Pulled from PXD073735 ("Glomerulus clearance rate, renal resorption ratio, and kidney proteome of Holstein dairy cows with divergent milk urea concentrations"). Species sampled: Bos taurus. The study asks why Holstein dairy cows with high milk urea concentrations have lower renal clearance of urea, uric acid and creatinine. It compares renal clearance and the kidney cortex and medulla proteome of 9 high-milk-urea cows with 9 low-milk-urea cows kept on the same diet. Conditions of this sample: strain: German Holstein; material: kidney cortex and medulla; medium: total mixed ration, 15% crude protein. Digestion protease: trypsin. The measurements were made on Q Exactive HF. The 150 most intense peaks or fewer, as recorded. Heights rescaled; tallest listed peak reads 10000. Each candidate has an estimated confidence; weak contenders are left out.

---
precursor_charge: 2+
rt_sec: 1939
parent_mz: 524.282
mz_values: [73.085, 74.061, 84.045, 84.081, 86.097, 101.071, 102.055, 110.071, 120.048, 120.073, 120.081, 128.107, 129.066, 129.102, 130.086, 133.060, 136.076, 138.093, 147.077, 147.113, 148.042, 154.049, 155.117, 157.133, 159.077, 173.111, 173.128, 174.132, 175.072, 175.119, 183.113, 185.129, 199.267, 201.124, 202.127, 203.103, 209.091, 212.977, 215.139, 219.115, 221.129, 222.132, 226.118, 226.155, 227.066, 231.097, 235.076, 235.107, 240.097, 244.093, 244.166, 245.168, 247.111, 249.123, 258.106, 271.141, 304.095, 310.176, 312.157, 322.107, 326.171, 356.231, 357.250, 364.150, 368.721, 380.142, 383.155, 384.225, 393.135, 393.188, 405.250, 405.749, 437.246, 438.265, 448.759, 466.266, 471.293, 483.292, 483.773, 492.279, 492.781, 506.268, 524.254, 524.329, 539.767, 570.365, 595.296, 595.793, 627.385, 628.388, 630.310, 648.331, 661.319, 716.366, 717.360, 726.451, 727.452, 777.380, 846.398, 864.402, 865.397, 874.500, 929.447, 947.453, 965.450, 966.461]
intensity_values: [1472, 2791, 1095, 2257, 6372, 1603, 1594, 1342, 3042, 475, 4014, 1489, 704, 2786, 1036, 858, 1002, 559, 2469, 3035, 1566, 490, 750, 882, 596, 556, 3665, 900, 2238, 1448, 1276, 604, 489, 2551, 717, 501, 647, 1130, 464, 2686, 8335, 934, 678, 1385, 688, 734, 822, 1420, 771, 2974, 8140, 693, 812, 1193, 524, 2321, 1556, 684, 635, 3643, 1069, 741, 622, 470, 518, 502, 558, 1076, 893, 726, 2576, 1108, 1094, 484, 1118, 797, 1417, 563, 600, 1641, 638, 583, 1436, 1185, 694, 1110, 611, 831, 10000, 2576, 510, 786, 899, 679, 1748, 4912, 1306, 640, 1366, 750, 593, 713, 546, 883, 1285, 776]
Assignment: SSM[+15.9949]VGVNLPK
Estimated confidence: 0.99
Next best: none found
Modifications: oxidation on M3
Theoretical neutral mass: 1046.5430 Da
Matched intensity: 43%
Backbone bonds with an ion: 8 of 9
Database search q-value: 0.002
Species: Bos taurus
Precursor neutral mass: 1046.549 Da
Residues the ladder does not order: none
Annotated peaks: 627.385 [y6] | 244.166 [y2] | 86.097 [imm L/I] | 726.451 [y7] | 322.107 [b3] | 147.113 [y1] | 129.102 [y1-H2O] | 405.250 [y8-CH4SO^2] | 628.388 [y6 iso1] | 147.077 [a2] | 271.141 [internal GVN] | 84.081 [imm K-NH3] | 175.072 [b2] | 492.279 [parent-CH4SO^2] | 304.095 [b3-H2O] | 471.293 [y4] | 226.155 [y2-H2O] | 727.452 [y7 iso1] | 570.365 [y5] | 405.749 [y8-CH4SO^2 iso1] | 437.246 [y8^2] | 384.225 [internal GVNL] | 130.086 [y1-NH3] | 245.168 [y2 iso1] | 492.781 [parent-CH4SO^2 iso1] | 357.250 [y3]